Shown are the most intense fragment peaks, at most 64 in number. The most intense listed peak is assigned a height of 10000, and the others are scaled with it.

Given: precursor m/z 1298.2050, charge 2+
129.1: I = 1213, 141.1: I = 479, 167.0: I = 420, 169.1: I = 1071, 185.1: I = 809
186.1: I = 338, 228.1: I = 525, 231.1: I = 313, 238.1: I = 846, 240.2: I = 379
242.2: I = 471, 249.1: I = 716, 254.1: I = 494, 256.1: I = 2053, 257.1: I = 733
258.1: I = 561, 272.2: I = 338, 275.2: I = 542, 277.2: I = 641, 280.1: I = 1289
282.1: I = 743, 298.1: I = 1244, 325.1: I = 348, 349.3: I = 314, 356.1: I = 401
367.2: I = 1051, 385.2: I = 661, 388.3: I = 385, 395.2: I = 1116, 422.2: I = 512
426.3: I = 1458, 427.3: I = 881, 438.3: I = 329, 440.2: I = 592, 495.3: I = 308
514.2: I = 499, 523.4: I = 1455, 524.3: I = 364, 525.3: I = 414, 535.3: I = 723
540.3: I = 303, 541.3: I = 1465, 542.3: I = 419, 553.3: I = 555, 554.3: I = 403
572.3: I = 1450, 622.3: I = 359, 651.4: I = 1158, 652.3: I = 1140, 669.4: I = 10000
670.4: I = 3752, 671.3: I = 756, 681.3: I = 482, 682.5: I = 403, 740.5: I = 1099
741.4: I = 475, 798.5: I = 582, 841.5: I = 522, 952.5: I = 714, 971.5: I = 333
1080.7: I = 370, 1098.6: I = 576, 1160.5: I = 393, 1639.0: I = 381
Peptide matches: {"EFPASPSIKPVTTSLAQTAPPSLQK": "probable"}
Mass error: -0.0 ppm; Backbone bonds with an ion: 8 of 24; Taxon: Mus musculus
Peak identities: y1-H2O+ at 129.1 | a2+ at 249.1 | y2+ at 275.2 | b2+ at 277.2 | b3-H2O+ at 356.1 | y3+ at 388.3 | b5-H2O+ at 514.2 | y5+ at 572.3 | y6-H2O+ at 651.4 | y6+ at 669.4 | y6+ iso1 at 670.4 | y7+ at 740.5 | y7+ iso1 at 741.4 | y8+ at 841.5 | y9-NH3+ at 952.5 | y16+ at 1639.0

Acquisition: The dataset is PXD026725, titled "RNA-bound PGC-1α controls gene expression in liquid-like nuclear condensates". The biological source of the sample is Mus musculus. Digestion was done with trypsin. Expect fragment mass errors of up to 0.5 m/z.